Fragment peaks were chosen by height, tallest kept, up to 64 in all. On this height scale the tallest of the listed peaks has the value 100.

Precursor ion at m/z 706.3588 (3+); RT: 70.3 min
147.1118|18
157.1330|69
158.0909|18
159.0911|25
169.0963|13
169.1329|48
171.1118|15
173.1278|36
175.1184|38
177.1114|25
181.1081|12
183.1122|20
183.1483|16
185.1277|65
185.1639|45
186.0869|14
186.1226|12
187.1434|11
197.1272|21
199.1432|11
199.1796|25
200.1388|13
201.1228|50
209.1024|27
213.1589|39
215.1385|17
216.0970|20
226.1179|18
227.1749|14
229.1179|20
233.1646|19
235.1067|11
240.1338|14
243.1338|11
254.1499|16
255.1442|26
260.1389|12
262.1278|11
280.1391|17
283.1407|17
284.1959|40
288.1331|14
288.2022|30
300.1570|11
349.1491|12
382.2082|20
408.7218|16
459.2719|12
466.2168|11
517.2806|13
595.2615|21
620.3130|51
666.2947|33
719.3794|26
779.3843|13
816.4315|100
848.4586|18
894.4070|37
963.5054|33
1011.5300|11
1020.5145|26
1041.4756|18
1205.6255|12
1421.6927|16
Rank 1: HAAWEALDFLFPVGQYPR
Confidence: 99%
Other candidates: none found
Mods: none; Chemical formula: C102H141N25O25; Calculated monoisotopic mass: 2116.0530 Da; Matched intensity: 39%; Bond coverage: 13 of 17; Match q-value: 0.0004; Residues whose order the peaks leave open: H1-A2, G14-P17
Peak identities: y1-NH3 = 158.0909, W immonium = 159.0911, y1 = 175.1184, a2 = 181.1081, b2 = 209.1024, internal-PVG = 254.1499, y2-NH3 = 255.1442, b3-H2O = 262.1278, b3 = 280.1391, internal-ALD = 300.1570, internal-GQY = 349.1491, internal-PVGQ = 382.2082, y7 2+ = 408.7218, b4 = 466.2168, b5 = 595.2615, y5 = 620.3130, b6 = 666.2947, y6 = 719.3794, b7 = 779.3843, y7 = 816.4315, b8 = 894.4070, y8 = 963.5054, b9 = 1041.4756

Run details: Digested with trypsin. Method used for fragmentation: HCD.